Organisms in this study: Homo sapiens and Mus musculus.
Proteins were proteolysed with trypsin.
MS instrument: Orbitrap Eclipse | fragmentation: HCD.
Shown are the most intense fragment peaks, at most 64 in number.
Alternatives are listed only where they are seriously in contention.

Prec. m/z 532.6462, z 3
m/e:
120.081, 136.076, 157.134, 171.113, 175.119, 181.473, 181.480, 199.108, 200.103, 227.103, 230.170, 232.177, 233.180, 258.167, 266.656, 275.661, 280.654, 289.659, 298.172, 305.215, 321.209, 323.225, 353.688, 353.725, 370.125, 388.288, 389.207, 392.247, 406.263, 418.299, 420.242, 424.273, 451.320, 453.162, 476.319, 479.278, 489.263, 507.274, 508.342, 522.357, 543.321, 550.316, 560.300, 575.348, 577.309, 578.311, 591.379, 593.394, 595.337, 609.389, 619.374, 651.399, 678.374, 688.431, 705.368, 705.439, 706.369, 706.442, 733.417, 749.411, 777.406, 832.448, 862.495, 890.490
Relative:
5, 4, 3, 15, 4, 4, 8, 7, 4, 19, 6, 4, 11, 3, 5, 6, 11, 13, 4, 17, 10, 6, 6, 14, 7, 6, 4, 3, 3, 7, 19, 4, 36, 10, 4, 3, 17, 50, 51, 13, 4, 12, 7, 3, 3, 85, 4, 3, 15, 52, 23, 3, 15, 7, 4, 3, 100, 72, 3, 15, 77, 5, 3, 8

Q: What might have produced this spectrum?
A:
  (+304.21)-DSAQALPTGK(+304.21) [confident]

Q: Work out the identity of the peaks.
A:
mz,ion
706.369,b(4)
578.311,b(3)
777.406,b(5)
706.442,y(4)
609.389,y(3)
508.342,y(2)
507.274,b(2)
451.320,y(1)
420.242,b(1)
305.215,cleaved tag
489.263,b(2)-H2O
678.374,a(4)
749.411,a(5)
171.113,PT-CO internal
353.725,y(4)²⁺
550.316,a(3)
890.490,b(6)
199.108,PT internal
560.300,b(3)-H2O
688.431,y(4)-H2O
200.103,AQ internal
591.379,y(3)-H2O
479.278,a(2)
862.495,a(6)
392.247,a(1)

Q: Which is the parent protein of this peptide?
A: Epsin-3 (Epn3, Q91W69, Mus musculus), residues 435 to 444.

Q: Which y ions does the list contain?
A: y1, y2, y3 and y4.